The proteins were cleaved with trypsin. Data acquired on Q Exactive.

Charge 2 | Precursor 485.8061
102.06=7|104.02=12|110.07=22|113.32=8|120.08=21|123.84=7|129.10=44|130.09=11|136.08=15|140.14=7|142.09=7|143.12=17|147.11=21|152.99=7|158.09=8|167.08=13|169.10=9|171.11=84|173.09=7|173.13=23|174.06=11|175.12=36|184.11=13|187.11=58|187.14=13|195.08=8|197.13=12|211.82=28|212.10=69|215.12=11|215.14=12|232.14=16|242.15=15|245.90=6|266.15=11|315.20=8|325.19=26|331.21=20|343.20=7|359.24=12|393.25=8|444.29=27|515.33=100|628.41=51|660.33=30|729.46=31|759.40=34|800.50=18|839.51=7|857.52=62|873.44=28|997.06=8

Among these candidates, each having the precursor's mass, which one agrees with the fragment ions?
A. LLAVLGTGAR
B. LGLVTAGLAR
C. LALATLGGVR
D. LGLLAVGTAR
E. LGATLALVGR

Candidate E: LGATLALVGR.

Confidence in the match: 99%
Fragment assignments:
143.12 → a2
158.09 → y1-NH3
171.11 → b2
173.09 → internal AT
175.12 → y1
187.14 → internal TL-CO
197.13 → internal TL-H2O
215.12 → y2-NH3
215.14 → internal TL
232.14 → y2
242.15 → b3
315.20 → a4
325.19 → b4-H2O
331.21 → y3
343.20 → b4
444.29 → y4
515.33 → y5
628.41 → y6
729.46 → y7
800.50 → y8
839.51 → y9-H2O
857.52 → y9